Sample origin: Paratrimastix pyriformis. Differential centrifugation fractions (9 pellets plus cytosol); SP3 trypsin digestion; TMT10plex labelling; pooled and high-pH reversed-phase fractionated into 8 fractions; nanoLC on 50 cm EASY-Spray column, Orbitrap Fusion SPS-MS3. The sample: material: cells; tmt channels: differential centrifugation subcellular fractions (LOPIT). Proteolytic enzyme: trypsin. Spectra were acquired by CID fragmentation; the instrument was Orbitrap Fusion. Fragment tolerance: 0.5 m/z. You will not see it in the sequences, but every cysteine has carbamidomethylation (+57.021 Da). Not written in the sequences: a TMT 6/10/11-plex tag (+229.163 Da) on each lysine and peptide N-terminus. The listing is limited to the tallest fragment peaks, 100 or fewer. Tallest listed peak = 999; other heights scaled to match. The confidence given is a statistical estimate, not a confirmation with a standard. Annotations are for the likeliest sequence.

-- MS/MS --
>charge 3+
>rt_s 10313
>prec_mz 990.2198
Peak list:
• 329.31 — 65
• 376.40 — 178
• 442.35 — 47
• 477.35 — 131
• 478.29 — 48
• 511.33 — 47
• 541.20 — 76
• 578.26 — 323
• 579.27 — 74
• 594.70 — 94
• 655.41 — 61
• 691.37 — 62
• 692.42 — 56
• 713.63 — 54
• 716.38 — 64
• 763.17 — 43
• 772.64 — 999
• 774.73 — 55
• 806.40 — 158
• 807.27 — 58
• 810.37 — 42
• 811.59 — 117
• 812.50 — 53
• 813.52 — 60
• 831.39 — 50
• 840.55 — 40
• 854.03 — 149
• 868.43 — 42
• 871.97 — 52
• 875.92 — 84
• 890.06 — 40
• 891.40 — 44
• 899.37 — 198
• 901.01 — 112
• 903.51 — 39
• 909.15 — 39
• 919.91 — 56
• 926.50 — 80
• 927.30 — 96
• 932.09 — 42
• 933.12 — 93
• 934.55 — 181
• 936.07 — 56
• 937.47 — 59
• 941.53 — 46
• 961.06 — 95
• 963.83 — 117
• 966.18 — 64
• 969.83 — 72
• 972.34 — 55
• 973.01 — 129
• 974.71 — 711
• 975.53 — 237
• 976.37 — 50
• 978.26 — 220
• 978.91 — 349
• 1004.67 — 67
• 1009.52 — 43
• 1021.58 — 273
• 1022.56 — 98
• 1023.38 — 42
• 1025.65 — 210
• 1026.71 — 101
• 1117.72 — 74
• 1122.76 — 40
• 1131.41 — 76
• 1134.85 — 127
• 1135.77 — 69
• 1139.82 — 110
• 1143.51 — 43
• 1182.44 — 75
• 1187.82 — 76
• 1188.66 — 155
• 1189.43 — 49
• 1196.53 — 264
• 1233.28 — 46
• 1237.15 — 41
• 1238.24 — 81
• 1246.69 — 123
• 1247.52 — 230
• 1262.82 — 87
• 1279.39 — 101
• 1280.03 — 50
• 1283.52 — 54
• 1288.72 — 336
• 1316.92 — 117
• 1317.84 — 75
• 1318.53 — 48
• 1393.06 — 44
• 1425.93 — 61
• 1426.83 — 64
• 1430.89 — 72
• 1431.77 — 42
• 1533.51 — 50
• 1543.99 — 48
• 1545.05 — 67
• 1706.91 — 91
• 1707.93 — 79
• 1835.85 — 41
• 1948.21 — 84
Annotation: [(772.64, "b12^2"), (974.71, "b15^2"), (578.26, "y3"), (1021.58, "y7"), (1196.53, "b19^2"), (1025.65, "b8"), (934.55, "y6"), (376.40, "y1"), (806.40, "y5"), (1188.66, "b9"), (854.03, "b13^2"), (477.35, "y2"), (973.01, "y14^2"), (1134.85, "y8"), (1246.69, "b20^2"), (811.59, "b6"), (1139.82, "b18^2"), (1026.71, "b8 M+1"), (1022.56, "y7 M+1"), (1706.91, "b13"), (1262.82, "y9"), (1948.21, "b15"), (926.50, "b7"), (1707.93, "b13 M+1"), (579.27, "y3 M+1"), (1117.72, "y8-17"), (1430.89, "b11"), (1135.77, "y8 M+1"), (329.31, "b1"), (1426.83, "y10 M+1"), (691.37, "y4"), (655.41, "b4"), (1425.93, "y10"), (807.27, "y5 M+1"), (812.50, "b6 M+1"), (478.29, "y2 M+1"), (1543.99, "b12"), (511.33, "y7^2"), (442.35, "b2"), (1431.77, "b11 M+1"), (909.15, "b14-18^2")]
Proposed peptide: VLVNGVDVYQNLYQLSQDITTK (confidence 99%)
PTMs: only the fixed ones
Formula: C128[13C]8H220N30[15N]2O41
Calculated mass: 2967.6323 Da
Share of listed intensity explained: 55%
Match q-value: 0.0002
From protein: Uncharacterized protein (PAPYR_5319, A0ABQ8UHT7)
Protein positions: 265-286
Protein's organism: Paratrimastix pyriformis